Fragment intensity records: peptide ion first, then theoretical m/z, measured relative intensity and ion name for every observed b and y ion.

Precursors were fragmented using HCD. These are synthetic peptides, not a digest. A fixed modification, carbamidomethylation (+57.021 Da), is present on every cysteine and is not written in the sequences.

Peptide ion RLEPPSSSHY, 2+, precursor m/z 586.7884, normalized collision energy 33
182.081	120	y1
270.192	30	b2
319.140	360	y2
340.690	20	b6++
399.235	390	b3
406.172	60	y3
493.204	30	y4
496.251	190	b9++
580.236	20	y5
677.289	40	y6
680.373	80	b6
767.405	180	b7
774.342	220	y7
854.437	999	b8
991.496	30	b9

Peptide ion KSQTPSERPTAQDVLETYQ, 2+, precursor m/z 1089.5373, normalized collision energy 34
147.076	699	y1
216.134	80	b2
310.140	649	y2
344.193	160	b3
411.187	120	y3
445.241	170	b4
540.230	50	y4
653.314	30	y5
656.336	100	b12++
713.850	999	b13++
758.368	50	b7
763.384	509	b14++
818.894	30	y14++
819.926	360	b15++
867.421	40	y15++
884.447	390	b16++
914.469	150	b8
934.971	170	b17++
1016.503	40	b18++
1183.607	70	b11
1311.665	60	b12
1426.692	180	b13
1525.760	40	b14

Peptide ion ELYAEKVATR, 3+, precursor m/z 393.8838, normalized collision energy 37
175.119	290	y1
243.134	30	b2
276.167	150	y2
287.687	180	y5++
347.204	759	y3
352.208	40	y6++
387.727	180	y7++
446.272	999	y4
469.259	60	y8++
574.367	559	y5
703.410	300	y6
774.447	230	y7

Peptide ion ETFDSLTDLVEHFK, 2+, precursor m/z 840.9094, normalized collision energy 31
147.113	130	y1
231.098	210	b2
294.181	250	y2
431.240	400	y3
560.283	400	y4
594.817	160	y10++
652.330	80	y11++
659.351	200	y5
725.864	240	y12++
772.435	250	y6
887.462	440	y7
988.510	999	y8
1101.594	270	y9
1188.626	420	y10
1303.653	350	y11
1450.721	150	y12

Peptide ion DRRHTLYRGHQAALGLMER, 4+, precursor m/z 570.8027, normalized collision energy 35
175.119	999	y1
214.622	143	b3++
304.162	71	y2
428.236	71	b3
431.562	285	b10+++
435.202	285	y3
474.248	214	b11+++
497.927	285	b12+++
521.606	357	b13+++
548.286	214	y4
559.301	143	b14+++
563.295	71	y10++
565.295	143	b4
572.638	143	y15+++
578.310	500	b9++
605.308	856	y5
616.003	214	b16+++
702.697	71	b18+++
718.392	357	y6
789.429	285	y7
858.454	143	y15++
860.466	143	y8
866.959	71	b15++

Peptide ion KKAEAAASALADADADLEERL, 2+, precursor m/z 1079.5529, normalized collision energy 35
257.197	440	b2
288.203	330	y2
328.234	450	b3
417.246	629	y3
457.277	200	b4
528.314	280	b5
546.288	270	y4
564.306	60	b12++
599.351	360	b6
659.372	999	y5
670.388	290	b7
757.420	150	b8
774.399	120	y6
828.457	200	b9
845.436	959	y7
941.541	130	b10
960.463	150	y8
1012.579	60	b11
1015.505	100	y20++
1031.500	789	y9
1127.605	50	b12
1146.527	250	y10
1217.564	420	y11
1313.670	40	b14
1330.649	260	y12
1401.686	150	y13
1488.718	220	y14
1559.755	100	y15

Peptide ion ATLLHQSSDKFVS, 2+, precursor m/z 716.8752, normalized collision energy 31
106.050	50	y1
173.092	100	b2
205.118	140	y2
286.176	140	b3
352.187	30	y3
399.260	50	b4
480.282	40	y4
517.749	190	y9++
536.319	310	b5
541.285	160	b10++
574.291	70	y10++
614.820	999	b11++
664.354	849	b12++
682.341	100	y6
751.410	110	b7
769.373	80	y7
838.442	100	b8
897.431	80	y8
953.469	380	b9
1034.490	210	y9
1081.564	250	b10

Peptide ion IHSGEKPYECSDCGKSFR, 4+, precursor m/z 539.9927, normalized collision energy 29
175.119	30	y1
251.150	370	b2
297.672	20	y5++
322.187	20	y2
338.182	40	b3
377.687	220	y6++
409.219	120	y3
456.732	10	b8++
478.716	20	y8++
502.543	130	y12+++
521.254	30	b9++
524.246	40	b5
537.314	10	y4
545.241	60	y13+++
558.732	100	y9++
588.256	10	y14+++
594.336	50	y5
607.263	80	y15+++
623.253	80	y10++
636.273	999	y16+++
652.341	30	b6
681.960	90	y17+++
702.298	50	b12++
704.785	70	y11++
753.311	300	y12++
817.359	30	y13++
869.393	20	y7
910.391	10	y15++
956.425	10	y8

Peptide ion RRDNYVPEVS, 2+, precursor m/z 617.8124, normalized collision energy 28
106.050	10	y1
205.118	60	y2
313.210	40	b2
353.175	40	b5++
402.709	340	b6++
428.236	150	b3
431.214	629	y4
451.236	60	b7++
515.757	999	b8++
530.282	40	y5
542.279	30	b4
565.291	689	b9++
705.343	30	b5
804.411	210	b6
807.388	30	y7
1030.506	20	b8

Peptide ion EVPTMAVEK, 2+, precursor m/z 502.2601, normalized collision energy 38
147.113	699	y1
229.118	160	b2
276.155	470	y2
375.224	420	y3
388.205	360	y7++
446.261	490	y4
577.301	659	y5
629.296	60	b6
678.349	999	y6
775.402	470	y7

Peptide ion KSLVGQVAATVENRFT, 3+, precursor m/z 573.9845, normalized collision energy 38
120.066	60	y1
216.134	30	b2
243.158	10	b5++
267.134	20	y2
307.187	80	b6++
329.218	50	b3
356.721	40	b7++
392.240	20	b8++
423.235	50	y3
427.758	10	b9++
428.287	160	b4
478.282	10	b10++
485.308	80	b5
537.278	549	y4
613.367	679	b6
618.323	20	y11++
666.321	999	y5
712.435	490	b7
727.410	30	b14++
765.389	450	y6
783.472	210	b8
854.509	140	b9
866.437	410	y7
937.474	360	y8
955.557	60	b10
1008.511	130	y9
1107.579	20	y10

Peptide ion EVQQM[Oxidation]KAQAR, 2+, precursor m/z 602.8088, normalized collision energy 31
175.119	320	y1
229.118	120	b2
246.156	250	y2
357.177	230	b3
360.695	50	y6++
374.215	370	y3
416.205	130	b7++
424.724	120	y7++
445.252	639	y4
480.234	999	b8++
485.235	90	b4
488.753	689	y8++
538.287	330	y9++
573.347	480	y5
720.382	370	y6
831.403	120	b7
848.441	509	y7
959.461	120	b8
976.499	290	y8
1030.499	40	b9